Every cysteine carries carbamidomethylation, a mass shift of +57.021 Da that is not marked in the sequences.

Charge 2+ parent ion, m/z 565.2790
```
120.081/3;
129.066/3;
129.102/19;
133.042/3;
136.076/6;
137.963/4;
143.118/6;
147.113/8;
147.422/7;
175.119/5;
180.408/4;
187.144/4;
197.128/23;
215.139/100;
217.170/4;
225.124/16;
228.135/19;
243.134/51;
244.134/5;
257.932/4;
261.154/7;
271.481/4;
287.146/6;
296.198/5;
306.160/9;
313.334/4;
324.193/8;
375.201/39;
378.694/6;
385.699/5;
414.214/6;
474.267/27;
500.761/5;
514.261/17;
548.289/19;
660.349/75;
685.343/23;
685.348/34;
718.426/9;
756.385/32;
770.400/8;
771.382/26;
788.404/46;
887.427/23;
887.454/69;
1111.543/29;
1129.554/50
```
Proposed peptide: ELMAHLEMR (prob. 0.99)
Molecular formula: C47H80N14O14S2
Calculated monoisotopic mass: 1128.5420 Da
Explained intensity: 38%
Bonds covered: 7 of 8
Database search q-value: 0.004
Measured neutral mass: 1128.543 Da
Fragment ions:
```
120.081/3 <?>;
129.066/3 <?>;
129.102/19 <?>;
133.042/3 <?>;
136.076/6 <?>;
137.963/4 <?>;
143.118/6 <?>;
147.113/8 <?>;
147.422/7 <?>;
175.119/5 <y1>;
180.408/4 <?>;
187.144/4 <?>;
197.128/23 <?>;
215.139/100 <a2>;
217.170/4 <?>;
225.124/16 <b2-H2O>;
228.135/19 <?>;
243.134/51 <b2>;
244.134/5 <?>;
257.932/4 <?>;
261.154/7 <?>;
271.481/4 <?>;
287.146/6 <?>;
296.198/5 <?>;
306.160/9 <y2>;
313.334/4 <?>;
324.193/8 <?>;
375.201/39 <?>;
378.694/6 <y6^2>;
385.699/5 <?>;
414.214/6 <?>;
474.267/27 <?>;
500.761/5 <y8^2>;
514.261/17 <?>;
548.289/19 <y4>;
660.349/75 <?>;
685.343/23 <y5>;
685.348/34 <?>;
718.426/9 <?>;
756.385/32 <y6>;
770.400/8 <?>;
771.382/26 <?>;
788.404/46 <?>;
887.427/23 <y7>;
887.454/69 <?>;
1111.543/29 <?>;
1129.554/50 <parent>
```

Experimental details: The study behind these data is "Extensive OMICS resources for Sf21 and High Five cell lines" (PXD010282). Species in the dataset: Spodoptera frugiperda and Trichoplusia ni. Conditions of this sample: strain: High Five; material: cells; extract: tryptic peptides, high pH reversed-phase prefractionated; method: MaxQuant Andromeda peak list, HCD FTMS. Cleaved with trypsin. Where isotope peaks gave a fragment's charge, it was converted to its singly charged m/z.